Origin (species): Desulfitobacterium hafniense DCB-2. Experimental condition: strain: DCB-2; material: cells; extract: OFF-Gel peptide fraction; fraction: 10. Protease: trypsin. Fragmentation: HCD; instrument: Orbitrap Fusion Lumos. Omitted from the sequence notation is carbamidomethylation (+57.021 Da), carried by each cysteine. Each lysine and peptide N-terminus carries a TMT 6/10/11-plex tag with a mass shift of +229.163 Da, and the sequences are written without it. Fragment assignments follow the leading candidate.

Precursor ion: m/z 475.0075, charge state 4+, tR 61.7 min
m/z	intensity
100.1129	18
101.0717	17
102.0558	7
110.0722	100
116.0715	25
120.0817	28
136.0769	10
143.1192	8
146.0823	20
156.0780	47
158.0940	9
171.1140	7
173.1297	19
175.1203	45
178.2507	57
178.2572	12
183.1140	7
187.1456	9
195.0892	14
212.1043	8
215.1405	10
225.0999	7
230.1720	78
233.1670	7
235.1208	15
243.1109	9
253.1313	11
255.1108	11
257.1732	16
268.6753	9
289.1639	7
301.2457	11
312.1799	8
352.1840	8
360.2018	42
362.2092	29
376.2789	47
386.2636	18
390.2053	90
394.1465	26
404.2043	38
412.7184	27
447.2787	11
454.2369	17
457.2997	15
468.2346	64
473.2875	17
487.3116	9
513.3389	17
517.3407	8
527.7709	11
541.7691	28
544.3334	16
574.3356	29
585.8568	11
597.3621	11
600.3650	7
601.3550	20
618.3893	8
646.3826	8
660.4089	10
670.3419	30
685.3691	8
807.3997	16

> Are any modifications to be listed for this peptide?
None.

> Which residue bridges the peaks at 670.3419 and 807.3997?
Delta = 137.0578; match: histidine (H) (residue mass 137.0589).

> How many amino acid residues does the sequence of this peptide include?
Residue count: 14.

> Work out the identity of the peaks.
175.12: y1 +R
289.16: y2 +N
360.20: y3 +A
473.29: y4 +I
574.34: y5 +T
670.34: b4
807.40: b5 +H
404.20: b5++
468.23: b6++ +Q
541.77: b7++ +F
158.09: y1-NH3
685.37: y6-NH3
101.07: immonium Q
110.07: immonium H
120.08: immonium F
230.17: cleaved tag

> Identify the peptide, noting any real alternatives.
TSHDHQFIQTIANR (very high, 99%)

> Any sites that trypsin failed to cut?
Missed cleavages: none.